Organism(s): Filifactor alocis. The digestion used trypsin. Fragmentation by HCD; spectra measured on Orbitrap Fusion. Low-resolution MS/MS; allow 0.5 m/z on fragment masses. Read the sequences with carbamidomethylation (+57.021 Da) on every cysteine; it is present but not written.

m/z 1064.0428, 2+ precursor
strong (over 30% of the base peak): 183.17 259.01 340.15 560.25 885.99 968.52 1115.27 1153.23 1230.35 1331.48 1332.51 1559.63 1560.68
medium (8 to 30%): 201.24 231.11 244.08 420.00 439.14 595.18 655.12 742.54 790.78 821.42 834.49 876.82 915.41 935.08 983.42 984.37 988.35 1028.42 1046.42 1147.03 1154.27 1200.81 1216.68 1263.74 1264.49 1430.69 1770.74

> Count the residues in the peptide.
Length: 18 residues.

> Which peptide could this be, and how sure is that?
1) EEVPIEVTDSLIIEYYSK | 99%

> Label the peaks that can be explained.
560.25: y4
915.41: y7
1028.42: y8
1115.27: y9
1230.35: y10
1331.48: y11
1430.69: y12
1559.63: y13
935.08: y16++
259.01: b2
340.15: b3-H2O
231.11: a2
984.37: a9
1332.51: y11 iso1
1560.68: y13 iso1